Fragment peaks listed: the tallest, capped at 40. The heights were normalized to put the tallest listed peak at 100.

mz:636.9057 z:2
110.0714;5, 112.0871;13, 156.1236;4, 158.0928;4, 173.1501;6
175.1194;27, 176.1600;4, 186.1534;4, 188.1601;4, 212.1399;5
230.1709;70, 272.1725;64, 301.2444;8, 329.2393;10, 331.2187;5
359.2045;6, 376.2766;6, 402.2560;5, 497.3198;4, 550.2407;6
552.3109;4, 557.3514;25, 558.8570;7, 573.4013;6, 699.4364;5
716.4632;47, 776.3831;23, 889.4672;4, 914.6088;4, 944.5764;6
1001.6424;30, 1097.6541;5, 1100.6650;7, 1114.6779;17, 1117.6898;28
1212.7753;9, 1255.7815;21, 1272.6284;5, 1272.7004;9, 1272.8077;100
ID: [TMT6plex]-VLDK[TMT6plex]PSR
Conf.: favoured, 80%
Lower-ranked matches: none
Measured neutral mass: 1271.797 Da
Assignments: 112.0871 immonium R-NH3; 158.0928 y1-NH3; 175.1194 y1; 230.1709 intact tag; 301.2444 a1; 329.2393 b1; 359.2045 y3; 557.3514 b3; 699.4364 y4-NH3; 716.4632 y4; 914.6088 b4; 944.5764 y6; 1272.8077 p

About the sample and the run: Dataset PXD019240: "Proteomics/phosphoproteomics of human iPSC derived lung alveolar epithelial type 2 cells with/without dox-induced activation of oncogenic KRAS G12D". In terms of species, the sample is from Homo sapiens. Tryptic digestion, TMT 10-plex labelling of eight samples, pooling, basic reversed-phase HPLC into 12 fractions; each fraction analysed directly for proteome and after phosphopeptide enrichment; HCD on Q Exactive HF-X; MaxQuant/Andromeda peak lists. Conditions of this sample: strain: iPSC line with NKX2-1 GFP and SFTPC tdTomato reporters; material: iPSC-derived alveolar epithelial type 2 cells; genotype: doxycycline-inducible KRAS G12D in AAVS1; extract: whole proteome; tmt mix: doxycycline vs vehicle. The peptides come from proteins digested with trypsin. The mass spectrometer used for acquisition was Q Exactive HF-X. Charge deconvolution was applied to those fragments whose charge was readable.